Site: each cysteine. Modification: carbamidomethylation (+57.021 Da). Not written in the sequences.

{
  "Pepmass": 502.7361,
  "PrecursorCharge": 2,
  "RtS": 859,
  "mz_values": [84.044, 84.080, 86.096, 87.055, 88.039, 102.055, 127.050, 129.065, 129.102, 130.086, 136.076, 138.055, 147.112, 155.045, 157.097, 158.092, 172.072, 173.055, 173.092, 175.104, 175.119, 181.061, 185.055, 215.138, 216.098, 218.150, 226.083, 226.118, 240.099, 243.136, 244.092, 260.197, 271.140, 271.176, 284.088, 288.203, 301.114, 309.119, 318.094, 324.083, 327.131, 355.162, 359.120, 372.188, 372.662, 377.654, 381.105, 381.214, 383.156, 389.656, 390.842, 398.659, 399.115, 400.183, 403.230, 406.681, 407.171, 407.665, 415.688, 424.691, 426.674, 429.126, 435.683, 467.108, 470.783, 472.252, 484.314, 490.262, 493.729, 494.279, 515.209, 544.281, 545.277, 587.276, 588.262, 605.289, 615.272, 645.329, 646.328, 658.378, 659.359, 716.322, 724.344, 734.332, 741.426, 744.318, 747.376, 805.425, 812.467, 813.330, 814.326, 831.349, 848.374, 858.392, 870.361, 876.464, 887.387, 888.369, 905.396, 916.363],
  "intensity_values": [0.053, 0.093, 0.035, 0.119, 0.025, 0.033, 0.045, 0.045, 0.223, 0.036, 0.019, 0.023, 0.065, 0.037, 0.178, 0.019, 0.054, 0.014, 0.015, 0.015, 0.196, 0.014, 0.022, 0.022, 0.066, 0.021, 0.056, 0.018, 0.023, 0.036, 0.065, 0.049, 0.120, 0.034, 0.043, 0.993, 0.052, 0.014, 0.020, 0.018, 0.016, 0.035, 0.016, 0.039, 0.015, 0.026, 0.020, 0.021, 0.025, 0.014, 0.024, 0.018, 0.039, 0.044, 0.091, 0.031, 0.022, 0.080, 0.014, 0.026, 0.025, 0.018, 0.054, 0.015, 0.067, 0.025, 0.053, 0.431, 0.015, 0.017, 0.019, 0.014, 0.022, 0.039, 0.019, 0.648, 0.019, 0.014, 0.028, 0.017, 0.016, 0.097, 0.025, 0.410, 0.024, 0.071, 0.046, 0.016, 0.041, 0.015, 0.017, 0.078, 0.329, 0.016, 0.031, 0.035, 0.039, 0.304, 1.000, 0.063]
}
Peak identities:
y1 +R	175.119
y2 +L	288.203
y3 +D	403.230
y4 +S	490.262
y5 +D	605.289
y6 +E	734.332
y7 +N	848.374
y7++	424.691
y8 +G	905.396
b2 +VG	157.097
b3 +N	271.140
b4 +E	400.183
b5 +D	515.209
y1-NH3	158.092
y2-NH3	271.176
y4-H2O	472.252
y5-H2O	587.276
y5-NH3	588.262
y6-H2O	716.322
y7-NH3	831.349
y7-H2O++	415.688
y8-H2O	887.387
y8-NH3	888.369
b4-NH3	383.156
b8-NH3	813.330
a2	129.102
a4	372.188
precursor-H2O++	493.729
int. GN	172.072
int. NE-CO	216.098
int. NE-H2O	226.083
int. NE	244.092
int. GNE	301.114
int. DSD	318.094
int. NED	359.120
immonium E-H2O	84.044
immonium L/I	86.096
immonium N	87.055
immonium D	88.039
immonium E	102.055
Peptide: VGNEDSDLR (confidence 0.99)
Formula: C39H65N13O18
Calculated monoisotopic mass: 1003.4571 Da
Backbone bonds with an ion: 8 of 8
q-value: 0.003
Observed mass: 1003.458 Da
Cleavage: one end was not made by the enzyme
Stretches of unproven order: none

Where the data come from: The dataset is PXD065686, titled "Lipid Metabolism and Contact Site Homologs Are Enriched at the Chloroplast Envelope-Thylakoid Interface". This one is from Lathyrus oleraceus. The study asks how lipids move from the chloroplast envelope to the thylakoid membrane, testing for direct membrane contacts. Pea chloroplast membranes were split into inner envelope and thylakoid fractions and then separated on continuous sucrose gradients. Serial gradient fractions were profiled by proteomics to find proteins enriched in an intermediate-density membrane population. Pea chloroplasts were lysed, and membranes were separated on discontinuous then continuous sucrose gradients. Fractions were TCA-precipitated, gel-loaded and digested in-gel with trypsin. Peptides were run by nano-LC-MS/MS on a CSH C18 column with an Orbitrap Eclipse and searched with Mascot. Cleavage enzyme: trypsin. Analysis was carried out on Orbitrap Eclipse.